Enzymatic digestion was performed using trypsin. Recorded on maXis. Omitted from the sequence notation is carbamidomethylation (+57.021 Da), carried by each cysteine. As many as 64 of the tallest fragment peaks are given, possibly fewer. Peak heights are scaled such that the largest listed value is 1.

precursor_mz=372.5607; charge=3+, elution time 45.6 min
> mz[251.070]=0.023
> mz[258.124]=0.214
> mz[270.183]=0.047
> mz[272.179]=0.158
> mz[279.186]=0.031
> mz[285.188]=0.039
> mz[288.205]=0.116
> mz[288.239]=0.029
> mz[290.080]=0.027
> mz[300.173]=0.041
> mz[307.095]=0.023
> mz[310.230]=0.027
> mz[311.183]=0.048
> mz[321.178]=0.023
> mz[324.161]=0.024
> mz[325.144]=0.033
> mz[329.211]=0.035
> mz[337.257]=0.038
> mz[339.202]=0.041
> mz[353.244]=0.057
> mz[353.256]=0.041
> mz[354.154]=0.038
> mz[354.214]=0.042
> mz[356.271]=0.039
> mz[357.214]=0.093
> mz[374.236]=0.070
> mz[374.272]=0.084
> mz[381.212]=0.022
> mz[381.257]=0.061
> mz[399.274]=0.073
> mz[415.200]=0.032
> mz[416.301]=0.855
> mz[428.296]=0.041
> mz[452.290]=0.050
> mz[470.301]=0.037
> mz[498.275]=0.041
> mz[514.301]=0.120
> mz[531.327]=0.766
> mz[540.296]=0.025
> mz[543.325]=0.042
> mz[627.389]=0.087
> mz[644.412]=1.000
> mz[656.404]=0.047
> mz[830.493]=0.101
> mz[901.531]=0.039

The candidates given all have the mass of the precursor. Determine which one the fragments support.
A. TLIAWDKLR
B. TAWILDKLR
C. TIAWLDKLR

Which one? C, TIAWLDKLR. b and y ion matches: 4 for A, 4 for B and 6 for C.

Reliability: secure, 99%
Peak annotations: AW internal 258.124 | WL-CO internal 272.179 | y2 288.205 | WL internal 300.173 | LDK internal 357.214 | y3-NH3 399.274 | WLD internal 415.200 | y3 416.301 | LDKL internal 470.301 | y4-NH3 514.301 | y4 531.327 | y5-NH3 627.389 | y5 644.412 | y6 830.493 | y7 901.531